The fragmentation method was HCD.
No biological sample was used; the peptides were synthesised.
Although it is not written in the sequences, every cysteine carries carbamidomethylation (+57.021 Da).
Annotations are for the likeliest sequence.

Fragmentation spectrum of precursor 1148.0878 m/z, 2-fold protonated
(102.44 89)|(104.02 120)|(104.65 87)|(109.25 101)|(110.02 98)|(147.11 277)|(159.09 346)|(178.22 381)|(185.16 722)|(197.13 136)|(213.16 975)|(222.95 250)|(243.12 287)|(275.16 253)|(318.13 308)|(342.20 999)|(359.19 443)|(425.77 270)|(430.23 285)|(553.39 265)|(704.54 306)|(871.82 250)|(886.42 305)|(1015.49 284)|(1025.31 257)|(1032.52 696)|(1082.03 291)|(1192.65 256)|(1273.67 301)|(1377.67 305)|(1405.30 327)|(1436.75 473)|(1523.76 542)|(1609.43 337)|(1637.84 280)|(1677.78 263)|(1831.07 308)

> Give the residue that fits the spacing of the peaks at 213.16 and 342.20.
The separation is 129.04, consistent with glutamate (E) at residue mass 129.04.

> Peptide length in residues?
A total of 18 residues.

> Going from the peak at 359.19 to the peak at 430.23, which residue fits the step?
Spacing 71.04 -> alanine (A), residue mass 71.04.

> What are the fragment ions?
147.11 y1
159.09 immonium W
185.16 a2
213.16 b2
318.13 internal MW
342.20 b3
359.19 y3
430.23 y4
1015.49 y8-NH3
1032.52 y8
1273.67 y10
1523.76 y12

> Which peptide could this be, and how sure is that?
  VLEMWLSYLQPWRYAPDK, 99%

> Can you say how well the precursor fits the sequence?
We calculate m/z 1148.0852, so the error is +2.3 ppm.

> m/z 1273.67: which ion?
m/z 1273.67 is labelled y10, which refers to the last 10 residues (LQPWRYAPDK), charge 1+.